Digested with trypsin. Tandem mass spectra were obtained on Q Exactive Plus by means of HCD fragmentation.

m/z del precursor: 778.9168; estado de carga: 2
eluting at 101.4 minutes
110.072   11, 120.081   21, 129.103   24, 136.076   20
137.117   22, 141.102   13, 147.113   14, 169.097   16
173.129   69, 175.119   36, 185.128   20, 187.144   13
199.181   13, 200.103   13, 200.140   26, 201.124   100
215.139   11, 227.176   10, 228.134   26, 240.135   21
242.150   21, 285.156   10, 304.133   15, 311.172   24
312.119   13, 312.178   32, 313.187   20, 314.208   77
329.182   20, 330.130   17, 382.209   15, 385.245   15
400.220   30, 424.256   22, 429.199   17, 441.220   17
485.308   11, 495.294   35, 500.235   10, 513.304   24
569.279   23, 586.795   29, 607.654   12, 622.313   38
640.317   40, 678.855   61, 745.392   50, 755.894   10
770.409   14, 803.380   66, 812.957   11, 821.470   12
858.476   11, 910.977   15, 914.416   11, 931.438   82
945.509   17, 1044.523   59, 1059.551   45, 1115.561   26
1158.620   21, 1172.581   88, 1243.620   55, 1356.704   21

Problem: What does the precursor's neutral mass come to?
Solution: By the relation M = (m/z − 1.00728) × 2, M is 1555.819 Da.

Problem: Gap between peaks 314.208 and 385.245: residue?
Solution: The step is 71.037; alanine (A) has residue mass 71.037 and matches it.

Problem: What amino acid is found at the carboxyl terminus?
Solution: R, that is, arginine.

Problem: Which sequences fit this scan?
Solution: SILAGALQYAQEHR, probability 0.99

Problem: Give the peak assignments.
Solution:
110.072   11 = immonium H, 120.081   21 = n/a, 129.103   24 = n/a, 136.076   20 = immonium Y
137.117   22 = n/a, 141.102   13 = n/a, 147.113   14 = n/a, 169.097   16 = n/a
173.129   69 = a2, 175.119   36 = y1, 185.128   20 = int LA, 187.144   13 = n/a
199.181   13 = int IL-CO, 200.103   13 = int AQ, 200.140   26 = n/a, 201.124   100 = b2
215.139   11 = n/a, 227.176   10 = int IL, 228.134   26 = n/a, 240.135   21 = n/a
242.150   21 = int LQ, 285.156   10 = n/a, 304.133   15 = n/a, 311.172   24 = n/a
312.119   13 = n/a, 312.178   32 = y2, 313.187   20 = int ALQ, 314.208   77 = b3
329.182   20 = n/a, 330.130   17 = n/a, 382.209   15 = n/a, 385.245   15 = b4
400.220   30 = n/a, 424.256   22 = b5-H2O, 429.199   17 = n/a, 441.220   17 = y3
485.308   11 = a6, 495.294   35 = b6-H2O, 500.235   10 = n/a, 513.304   24 = b6
569.279   23 = y4, 586.795   29 = y10^2, 607.654   12 = n/a, 622.313   38 = y11^2
640.317   40 = y5, 678.855   61 = y12^2, 745.392   50 = n/a, 755.894   10 = n/a
770.409   14 = n/a, 803.380   66 = y6, 812.957   11 = n/a, 821.470   12 = n/a
858.476   11 = n/a, 910.977   15 = n/a, 914.416   11 = y7-NH3, 931.438   82 = y7
945.509   17 = n/a, 1044.523   59 = y8, 1059.551   45 = n/a, 1115.561   26 = y9
1158.620   21 = n/a, 1172.581   88 = y10, 1243.620   55 = y11, 1356.704   21 = y12

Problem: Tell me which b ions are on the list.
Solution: b2, b3, b4 and b6.

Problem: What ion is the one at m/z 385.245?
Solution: Peak m/z 385.245 -> b4: the first 4 residues (SILA), charge 1+.

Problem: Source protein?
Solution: Actin-histidine N-methyltransferase (Setd3, Q9W3U1), residues 522 to 535.